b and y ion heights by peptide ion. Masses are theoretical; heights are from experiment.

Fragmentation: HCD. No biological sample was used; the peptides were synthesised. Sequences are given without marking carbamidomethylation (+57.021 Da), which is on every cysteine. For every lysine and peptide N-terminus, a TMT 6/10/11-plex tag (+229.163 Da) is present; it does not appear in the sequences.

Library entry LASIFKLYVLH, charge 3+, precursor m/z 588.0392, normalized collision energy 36
156.077:100 [y1]
269.161:25 [y2]
343.254:7 [b1]
368.229:4 [y3]
414.291:4 [b2]
501.323:6 [b3]
531.293:2 [y4]
559.871:49 [b6++]
614.407:8 [b4]
616.413:61 [b7++]
697.944:93 [b8++]
747.478:79 [b9++]
761.476:2 [b5]
804.020:28 [b10++]

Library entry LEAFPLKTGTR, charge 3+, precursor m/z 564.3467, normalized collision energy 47
175.119:51 [y1]
276.167:4 [y2]
333.188:14 [y3]
343.254:38 [b1]
396.250:3 [y5++]
434.236:16 [y4]
472.297:100 [b2]
501.319:21 [y7++]
543.334:88 [b3]
574.853:8 [y8++]
610.372:5 [y9++]
629.402:4 [b7++]
674.893:6 [y10++]
690.402:46 [b4]
708.437:1 [b9++]
787.455:3 [b5]
791.494:5 [y5]
900.539:6 [b6]
904.578:3 [y6]
1001.630:23 [y7]
1148.699:4 [y8]
1219.736:5 [y9]
1348.779:3 [y10]

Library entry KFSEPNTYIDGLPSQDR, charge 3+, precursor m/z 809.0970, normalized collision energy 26
175.119:40 [y1]
475.789:100 [b4++]
581.337:40 [b6++]
602.289:80 [y5]
631.861:80 [b7++]
713.393:100 [b8++]
769.935:60 [b9++]
772.395:100 [y7]
827.448:100 [b10++]
855.959:40 [b11++]
887.422:60 [y8]
912.501:40 [b12++]
950.571:20 [b4]
1000.506:40 [y9]

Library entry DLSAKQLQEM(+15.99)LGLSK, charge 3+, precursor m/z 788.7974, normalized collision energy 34
345.197:37 [b1]
376.276:50 [y1]
458.281:18 [b2]
463.308:53 [y2]
487.308:24 [b5++]
545.313:13 [b3]
551.337:50 [b6++]
576.392:18 [y3]
607.879:62 [b7++]
616.350:8 [b4]
633.413:79 [y4]
671.908:76 [b8++]
736.430:100 [b9++]
746.497:35 [y5]
809.947:40 [b10++]
866.489:20 [b11++]
893.533:7 [y6]
895.000:15 [b12++]
951.542:10 [b13++]
954.055:4 [y13++]
973.608:6 [b5]
1022.575:7 [y7]
1101.667:5 [b6]
1150.634:6 [y8]
1342.809:4 [b8]

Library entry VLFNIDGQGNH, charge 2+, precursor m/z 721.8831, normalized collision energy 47
156.077:100 [y1]
270.120:8 [y2]
327.141:9 [y3]
329.239:97 [b1]
442.323:73 [b2]
512.221:3 [y5]
589.391:40 [b3]
703.434:49 [b4]
816.518:3 [b5]
931.545:7 [b6]
988.567:2 [b7]

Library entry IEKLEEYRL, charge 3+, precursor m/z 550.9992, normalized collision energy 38
132.102:4 [y1]
343.254:13 [b1]
415.281:13 [b3++]
451.266:52 [y3]
471.823:17 [b4++]
472.297:9 [b2]
536.344:57 [b5++]
580.309:9 [y4]
590.350:9 [y7++]
600.866:100 [b6++]
654.872:13 [y8++]
682.397:17 [b7++]

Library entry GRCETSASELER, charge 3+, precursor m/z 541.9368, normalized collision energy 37
175.119:70 [y1]
222.150:10 [b2++]
287.192:2 [b1]
302.165:5 [b3++]
304.162:5 [y2]
352.682:20 [y6++]
366.687:17 [b4++]
417.246:22 [y3]
443.293:4 [b2]
446.722:6 [y8++]
460.727:9 [b6++]
496.245:11 [b7++]
539.761:27 [b8++]
546.288:9 [y4]
604.282:100 [b9++]
633.320:31 [y5]
660.824:31 [b10++]
704.357:28 [y6]
725.346:34 [b11++]
791.389:35 [y7]
892.437:23 [y8]
1021.480:6 [y9]
1181.510:7 [y10]
1207.557:7 [b9]